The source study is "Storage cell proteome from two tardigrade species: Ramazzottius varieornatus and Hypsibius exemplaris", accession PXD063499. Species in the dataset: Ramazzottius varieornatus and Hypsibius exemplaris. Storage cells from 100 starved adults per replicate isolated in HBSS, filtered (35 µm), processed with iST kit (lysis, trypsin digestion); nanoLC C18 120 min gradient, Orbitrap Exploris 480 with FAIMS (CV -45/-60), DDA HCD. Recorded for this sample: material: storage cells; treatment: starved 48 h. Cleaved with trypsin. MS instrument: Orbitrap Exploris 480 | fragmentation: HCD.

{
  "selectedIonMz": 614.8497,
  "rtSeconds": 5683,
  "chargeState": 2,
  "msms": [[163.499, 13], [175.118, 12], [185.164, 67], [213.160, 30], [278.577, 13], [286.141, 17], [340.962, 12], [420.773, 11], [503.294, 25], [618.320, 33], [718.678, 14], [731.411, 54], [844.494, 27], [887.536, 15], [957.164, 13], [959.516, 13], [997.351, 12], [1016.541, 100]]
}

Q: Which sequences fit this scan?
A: VLGDILDLQSR [very high, 99%]

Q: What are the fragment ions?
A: {"175.118": "y(1)", "185.164": "a(2)", "213.160": "b(2)", "286.141": "LGD internal", "503.294": "y(4)", "618.320": "y(5)", "731.411": "y(6)", "844.494": "y(7)", "959.516": "y(8)", "1016.541": "y(9)"}